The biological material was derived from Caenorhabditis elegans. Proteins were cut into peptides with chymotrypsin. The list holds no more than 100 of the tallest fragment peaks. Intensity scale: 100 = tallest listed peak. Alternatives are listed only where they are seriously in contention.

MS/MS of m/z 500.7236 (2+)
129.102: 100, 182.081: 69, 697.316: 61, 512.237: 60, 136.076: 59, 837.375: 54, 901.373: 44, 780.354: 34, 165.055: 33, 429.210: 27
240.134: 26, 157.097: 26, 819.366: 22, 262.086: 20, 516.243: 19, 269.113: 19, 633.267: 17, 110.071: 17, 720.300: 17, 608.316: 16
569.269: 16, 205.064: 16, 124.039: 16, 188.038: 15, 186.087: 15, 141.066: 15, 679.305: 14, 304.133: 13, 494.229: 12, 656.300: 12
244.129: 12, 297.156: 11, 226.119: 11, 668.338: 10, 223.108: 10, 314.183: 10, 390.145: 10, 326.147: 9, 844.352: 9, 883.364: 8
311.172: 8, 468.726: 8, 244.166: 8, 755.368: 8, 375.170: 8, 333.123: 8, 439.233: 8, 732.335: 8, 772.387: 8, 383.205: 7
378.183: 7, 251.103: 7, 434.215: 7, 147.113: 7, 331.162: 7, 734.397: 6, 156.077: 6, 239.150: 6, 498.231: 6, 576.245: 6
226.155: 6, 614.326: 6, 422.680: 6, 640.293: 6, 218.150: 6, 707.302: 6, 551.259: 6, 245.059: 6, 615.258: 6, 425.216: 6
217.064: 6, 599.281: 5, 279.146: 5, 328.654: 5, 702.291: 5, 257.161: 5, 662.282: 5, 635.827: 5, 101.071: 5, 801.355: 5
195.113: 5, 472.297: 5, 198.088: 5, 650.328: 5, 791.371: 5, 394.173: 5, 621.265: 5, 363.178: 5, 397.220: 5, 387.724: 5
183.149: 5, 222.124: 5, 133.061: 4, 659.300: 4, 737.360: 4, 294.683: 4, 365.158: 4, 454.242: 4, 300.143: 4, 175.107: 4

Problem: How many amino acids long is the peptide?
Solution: 9 residues.

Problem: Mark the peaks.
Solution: 101.07: Q immonium | 129.10: a2 | 136.08: Y immonium | 157.10: b2 | 182.08: y1 | 186.09: internal GQ | 205.06: internal GM[Oxidation] | 240.13: b3-CH4SO | 244.13: internal KD | 251.10: y2-H2O | 257.16: internal QK | 262.09: internal GM[Oxidation]G | 269.11: y2 | 297.16: b4-CH4SO | 304.13: b3 | 314.18: internal GQK | 331.16: internal KDS | 333.12: internal M[Oxidation]GQ | 390.15: internal GM[Oxidation]GQ | 422.68: y7++ | 425.22: b5-CH4SO | 429.21: internal GQKD | 468.73: prec-CH4SO++ | 494.23: y4-H2O | 512.24: y4 | 640.29: y5 | 668.34: b7-CH4SO | 679.31: y6-H2O | 697.32: y6 | 732.34: b7 | 755.37: b8-CH4SO | 780.35: y7-CH4SO | 791.37: a8 | 801.36: b8-H2O | 819.37: b8 | 837.38: y8-CH4SO | 844.35: y7 | 883.36: y8-H2O | 901.37: y8

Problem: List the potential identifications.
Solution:
  VGM[Oxidation]GQKDSY (almost certain)

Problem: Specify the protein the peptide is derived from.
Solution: Actin-1 (act-1, P0DM41), residues 46 to 54; it is shared, with other genes numbering 3.

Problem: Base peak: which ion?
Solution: What appears at m/z 129.102 is a2, namely the first 2 residues (VG), charge 1+, minus CO.

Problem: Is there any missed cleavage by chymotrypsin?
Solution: Zero.

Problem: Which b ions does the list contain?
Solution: b2, b3, b7 and b8.